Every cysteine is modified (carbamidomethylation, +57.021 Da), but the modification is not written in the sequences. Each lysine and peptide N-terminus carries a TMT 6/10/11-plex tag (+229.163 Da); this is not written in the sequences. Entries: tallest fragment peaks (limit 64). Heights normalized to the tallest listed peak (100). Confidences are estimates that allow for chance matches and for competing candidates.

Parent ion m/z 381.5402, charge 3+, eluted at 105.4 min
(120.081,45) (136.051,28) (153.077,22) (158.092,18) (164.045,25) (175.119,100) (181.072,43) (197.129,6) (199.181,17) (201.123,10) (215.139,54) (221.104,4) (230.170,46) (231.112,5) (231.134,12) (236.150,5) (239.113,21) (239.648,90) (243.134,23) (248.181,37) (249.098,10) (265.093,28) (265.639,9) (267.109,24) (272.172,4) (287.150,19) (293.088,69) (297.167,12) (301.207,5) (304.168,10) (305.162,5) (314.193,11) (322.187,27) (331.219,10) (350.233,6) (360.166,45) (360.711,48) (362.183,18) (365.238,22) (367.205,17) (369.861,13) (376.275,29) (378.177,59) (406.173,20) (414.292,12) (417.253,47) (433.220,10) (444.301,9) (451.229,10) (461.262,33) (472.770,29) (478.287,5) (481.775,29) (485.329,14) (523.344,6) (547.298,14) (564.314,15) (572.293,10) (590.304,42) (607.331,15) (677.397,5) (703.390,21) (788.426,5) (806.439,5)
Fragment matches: immonium F 120.081, y1-17 158.092, y1 175.119, intact tag 230.170, b1 331.219, b2 478.287, b3 607.331
Candidate peptides:
  TFEDFVR (tentative)
  AVYEEFR (speculative)
Different peptides fit this precursor.
Measured neutral mass: 1141.599 Da

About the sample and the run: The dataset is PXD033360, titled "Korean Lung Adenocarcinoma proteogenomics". This one is from Homo sapiens. Experimental condition: material: lung tissue; clinical group: never-smoker lung adenocarcinoma without EGFR or ALK alteration; extract: tryptic peptides, high-pH reversed-phase fraction, global proteome; fraction: 11. The peptides come from proteins digested with trypsin. Spectra from Q Exactive, fragmentation method HCD.